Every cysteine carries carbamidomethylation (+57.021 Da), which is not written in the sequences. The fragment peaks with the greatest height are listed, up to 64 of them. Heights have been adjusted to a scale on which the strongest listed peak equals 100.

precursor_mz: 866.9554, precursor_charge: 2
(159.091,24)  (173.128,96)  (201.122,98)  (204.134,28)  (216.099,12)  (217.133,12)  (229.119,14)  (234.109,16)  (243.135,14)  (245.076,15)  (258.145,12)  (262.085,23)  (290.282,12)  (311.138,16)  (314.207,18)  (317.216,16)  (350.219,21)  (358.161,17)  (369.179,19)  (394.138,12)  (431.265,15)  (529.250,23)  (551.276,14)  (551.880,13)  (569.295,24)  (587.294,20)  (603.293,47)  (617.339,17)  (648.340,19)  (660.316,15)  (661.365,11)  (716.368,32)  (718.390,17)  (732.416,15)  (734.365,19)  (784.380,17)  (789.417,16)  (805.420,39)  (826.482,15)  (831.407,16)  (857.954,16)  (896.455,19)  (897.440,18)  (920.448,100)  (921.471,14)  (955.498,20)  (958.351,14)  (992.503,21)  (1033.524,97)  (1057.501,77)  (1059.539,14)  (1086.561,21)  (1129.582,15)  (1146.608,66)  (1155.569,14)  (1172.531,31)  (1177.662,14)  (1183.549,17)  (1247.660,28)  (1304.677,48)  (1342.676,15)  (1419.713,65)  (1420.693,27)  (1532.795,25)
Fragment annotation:
| m/z | ion |
|---|---|
| 204.134 | y2 |
| 317.216 | y3 |
| 431.265 | y4 |
| 617.339 | y5 |
| 718.390 | y6 |
| 805.420 | y7 |
| 920.448 | y8 |
| 1033.524 | y9 |
| 1146.608 | y10 |
| 1247.660 | y11 |
| 1304.677 | y12 |
| 1419.713 | y13 |
| 1532.795 | y14 |
| 201.122 | b2 |
| 314.207 | b3 |
| 587.294 | b6 |
| 1129.582 | y10-17 |
| 569.295 | b6-18 |
| 173.128 | a2 |
| 857.954 | precursor-18^2+ |
| 229.119 | int LD |
| 159.091 | imm(W) |
Match: SLLDGTLLDSTWNLGK 99%
Modified residues: none; Cleavages seen: 13 of 15; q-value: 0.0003; Protein match: peptidylprolyl isomerase (Fkbp9, G3HMQ0); Residues: 399-414; Organism: Cricetulus griseus; Specificity: one end was not made by the enzyme; Order not fixed by the main ion series: S1-L2, G15-K16

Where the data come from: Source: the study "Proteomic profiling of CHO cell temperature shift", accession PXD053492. Origin (species): Cricetulus griseus. Recorded for this sample: strain: CHO-K1 (monoclonal antibody producing); material: cells; medium: SFM-II; treatment: temperature shift to 31 °C. The protease here was trypsin. Instrument = Orbitrap Eclipse; fragmentation = HCD.